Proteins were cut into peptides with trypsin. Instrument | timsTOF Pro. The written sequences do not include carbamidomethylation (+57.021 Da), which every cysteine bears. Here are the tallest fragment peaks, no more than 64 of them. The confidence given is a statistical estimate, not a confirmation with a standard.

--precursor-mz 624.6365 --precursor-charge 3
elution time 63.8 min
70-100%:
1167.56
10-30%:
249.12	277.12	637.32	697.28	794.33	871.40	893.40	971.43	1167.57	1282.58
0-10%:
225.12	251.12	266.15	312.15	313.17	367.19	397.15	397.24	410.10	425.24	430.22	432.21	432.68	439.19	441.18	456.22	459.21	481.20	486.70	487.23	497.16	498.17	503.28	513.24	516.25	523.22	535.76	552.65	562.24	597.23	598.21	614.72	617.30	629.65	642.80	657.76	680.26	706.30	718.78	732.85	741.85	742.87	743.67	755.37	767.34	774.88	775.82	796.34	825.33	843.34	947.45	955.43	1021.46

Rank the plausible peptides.
FELSLDPVTDDHEVQK
Estimated confidence: 99%

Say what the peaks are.
* 249.12 = a2
* 277.12 = b2
* 312.15 = int(DPV)
* 425.24 = int(LDPV)
* 497.16 = int(DDHE)
* 503.28 = y4
* 535.76 = y9 2+
* 732.85 = y13-H2O 2+
* 741.85 = y13 2+
* 755.37 = y6
* 971.43 = y8
* 1167.57 = y10
* 1282.58 = y11

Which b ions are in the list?
b2.

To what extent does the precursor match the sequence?
theoretical_mz=624.6389; error=-3.8 ppm.

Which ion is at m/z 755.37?
The ion at m/z 755.37 is y6, corresponding to the last 6 residues (DHEVQK), charge 1+.